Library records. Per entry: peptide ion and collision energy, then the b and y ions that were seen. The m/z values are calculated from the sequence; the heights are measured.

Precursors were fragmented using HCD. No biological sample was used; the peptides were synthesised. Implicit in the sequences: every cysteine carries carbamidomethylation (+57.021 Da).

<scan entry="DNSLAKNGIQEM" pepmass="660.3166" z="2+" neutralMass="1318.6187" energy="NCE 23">
<ions>
  <ion mz="150.058" intensity="40.45" annotation="y1"/>
  <ion mz="230.077" intensity="62.16" annotation="b2"/>
  <ion mz="279.101" intensity="52.29" annotation="y2"/>
  <ion mz="317.109" intensity="51.32" annotation="b3"/>
  <ion mz="407.159" intensity="53.91" annotation="y3"/>
  <ion mz="430.193" intensity="24.60" annotation="b4"/>
  <ion mz="457.241" intensity="7.30" annotation="b9^2"/>
  <ion mz="501.230" intensity="31.86" annotation="b5"/>
  <ion mz="520.244" intensity="2.25" annotation="y4"/>
  <ion mz="521.270" intensity="33.96" annotation="b10^2"/>
  <ion mz="545.782" intensity="9.38" annotation="y10^2"/>
  <ion mz="585.791" intensity="70.51" annotation="b11^2"/>
  <ion mz="629.325" intensity="6.23" annotation="b6"/>
  <ion mz="691.308" intensity="13.06" annotation="y6"/>
  <ion mz="743.368" intensity="8.46" annotation="b7"/>
  <ion mz="800.390" intensity="8.32" annotation="b8"/>
  <ion mz="819.403" intensity="53.76" annotation="y7"/>
  <ion mz="890.440" intensity="100.00" annotation="y8"/>
  <ion mz="913.474" intensity="70.85" annotation="b9"/>
  <ion mz="1003.524" intensity="27.91" annotation="y9"/>
  <ion mz="1041.532" intensity="64.36" annotation="b10"/>
  <ion mz="1090.556" intensity="24.50" annotation="y10"/>
  <ion mz="1170.575" intensity="11.94" annotation="b11"/>
</ions>
</scan>

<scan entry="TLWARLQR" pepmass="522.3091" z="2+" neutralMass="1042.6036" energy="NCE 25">
<ions>
  <ion mz="175.119" intensity="100.00" annotation="y1"/>
  <ion mz="215.139" intensity="43.65" annotation="b2"/>
  <ion mz="303.178" intensity="3.92" annotation="y2"/>
  <ion mz="322.204" intensity="2.95" annotation="y5^2"/>
  <ion mz="401.218" intensity="13.16" annotation="b3"/>
  <ion mz="415.243" intensity="16.69" annotation="y6^2"/>
  <ion mz="416.262" intensity="33.74" annotation="y3"/>
  <ion mz="471.785" intensity="7.86" annotation="y7^2"/>
  <ion mz="472.255" intensity="6.12" annotation="b4"/>
  <ion mz="628.357" intensity="9.94" annotation="b5"/>
  <ion mz="829.479" intensity="8.06" annotation="y6"/>
  <ion mz="869.499" intensity="56.30" annotation="b7"/>
</ions>
</scan>

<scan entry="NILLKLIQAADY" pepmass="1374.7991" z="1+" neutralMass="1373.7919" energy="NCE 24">
<ions>
  <ion mz="228.134" intensity="2.61" annotation="b2"/>
  <ion mz="341.218" intensity="16.36" annotation="b3"/>
  <ion mz="454.302" intensity="24.18" annotation="b4"/>
  <ion mz="582.397" intensity="12.74" annotation="b5"/>
  <ion mz="695.481" intensity="57.47" annotation="b6"/>
  <ion mz="793.409" intensity="3.15" annotation="y7"/>
  <ion mz="808.565" intensity="97.22" annotation="b7"/>
  <ion mz="921.504" intensity="16.46" annotation="y8"/>
  <ion mz="936.624" intensity="62.65" annotation="b8"/>
  <ion mz="1007.661" intensity="89.36" annotation="b9"/>
  <ion mz="1034.588" intensity="9.00" annotation="y9"/>
  <ion mz="1078.698" intensity="92.19" annotation="b10"/>
  <ion mz="1147.672" intensity="8.69" annotation="y10"/>
  <ion mz="1193.725" intensity="100.00" annotation="b11"/>
</ions>
</scan>

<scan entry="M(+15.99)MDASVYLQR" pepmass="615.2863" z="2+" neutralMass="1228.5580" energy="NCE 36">
<ions>
  <ion mz="175.119" intensity="36.72" annotation="y1"/>
  <ion mz="279.083" intensity="14.26" annotation="b2"/>
  <ion mz="303.178" intensity="12.65" annotation="y2"/>
  <ion mz="394.110" intensity="19.45" annotation="b3"/>
  <ion mz="416.262" intensity="13.26" annotation="y3"/>
  <ion mz="579.325" intensity="35.06" annotation="y4"/>
  <ion mz="678.393" intensity="20.34" annotation="y5"/>
  <ion mz="765.425" intensity="56.98" annotation="y6"/>
  <ion mz="836.462" intensity="53.27" annotation="y7"/>
  <ion mz="951.489" intensity="100.00" annotation="y8"/>
</ions>
</scan>

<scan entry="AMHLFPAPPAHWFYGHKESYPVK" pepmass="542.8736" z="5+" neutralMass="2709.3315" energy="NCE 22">
<ions>
  <ion mz="147.113" intensity="1.48" annotation="y1"/>
  <ion mz="297.168" intensity="0.43" annotation="y5^2"/>
  <ion mz="300.652" intensity="2.24" annotation="b5^2"/>
  <ion mz="340.144" intensity="1.04" annotation="b3"/>
  <ion mz="343.234" intensity="0.47" annotation="y3"/>
  <ion mz="349.178" intensity="21.19" annotation="b6^2"/>
  <ion mz="384.697" intensity="16.05" annotation="b7^2"/>
  <ion mz="403.208" intensity="0.19" annotation="y10^3"/>
  <ion mz="425.737" intensity="0.46" annotation="y7^2"/>
  <ion mz="433.223" intensity="1.43" annotation="b8^2"/>
  <ion mz="452.894" intensity="0.19" annotation="b12^3"/>
  <ion mz="453.228" intensity="2.96" annotation="b4"/>
  <ion mz="494.267" intensity="0.54" annotation="y8^2"/>
  <ion mz="514.258" intensity="0.75" annotation="y12^3"/>
  <ion mz="522.777" intensity="0.34" annotation="y9^2"/>
  <ion mz="559.944" intensity="0.91" annotation="y13^3"/>
  <ion mz="583.623" intensity="0.42" annotation="y14^3"/>
  <ion mz="593.329" intensity="0.49" annotation="y5"/>
  <ion mz="600.296" intensity="14.99" annotation="b5"/>
  <ion mz="604.309" intensity="0.40" annotation="y10^2"/>
  <ion mz="615.974" intensity="19.26" annotation="y15^3"/>
  <ion mz="648.325" intensity="100.00" annotation="y16^3"/>
  <ion mz="672.004" intensity="4.57" annotation="y17^3"/>
  <ion mz="677.843" intensity="0.75" annotation="y11^2"/>
  <ion mz="697.349" intensity="1.01" annotation="b6"/>
  <ion mz="704.355" intensity="6.45" annotation="y18^3"/>
  <ion mz="722.372" intensity="0.53" annotation="y6"/>
  <ion mz="768.386" intensity="6.79" annotation="b7"/>
  <ion mz="770.883" intensity="0.73" annotation="y12^2"/>
  <ion mz="839.412" intensity="0.26" annotation="y13^2"/>
  <ion mz="874.931" intensity="0.25" annotation="y14^2"/>
  <ion mz="923.457" intensity="0.95" annotation="y15^2"/>
  <ion mz="971.984" intensity="0.48" annotation="y16^2"/>
</ions>
</scan>

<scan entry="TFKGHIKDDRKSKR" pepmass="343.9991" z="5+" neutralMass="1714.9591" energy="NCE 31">
<ions>
  <ion mz="175.119" intensity="40.31" annotation="y1"/>
  <ion mz="195.627" intensity="4.78" annotation="y3^2"/>
  <ion mz="225.486" intensity="14.56" annotation="y5^3"/>
  <ion mz="263.828" intensity="76.32" annotation="y6^3"/>
  <ion mz="303.214" intensity="8.22" annotation="y2"/>
  <ion mz="337.725" intensity="36.77" annotation="y5^2"/>
  <ion mz="344.868" intensity="4.19" annotation="y8^3"/>
  <ion mz="382.563" intensity="4.66" annotation="y9^3"/>
  <ion mz="390.246" intensity="11.99" annotation="y3"/>
  <ion mz="395.238" intensity="100.00" annotation="y6^2"/>
  <ion mz="428.249" intensity="23.24" annotation="y10^3"/>
  <ion mz="447.257" intensity="41.94" annotation="y11^3"/>
  <ion mz="452.752" intensity="47.05" annotation="y7^2"/>
  <ion mz="489.955" intensity="25.24" annotation="y12^3"/>
  <ion mz="516.799" intensity="57.76" annotation="y8^2"/>
  <ion mz="518.341" intensity="6.82" annotation="y4"/>
  <ion mz="573.341" intensity="38.79" annotation="y9^2"/>
  <ion mz="641.871" intensity="9.33" annotation="y10^2"/>
  <ion mz="670.381" intensity="18.86" annotation="y11^2"/>
</ions>
</scan>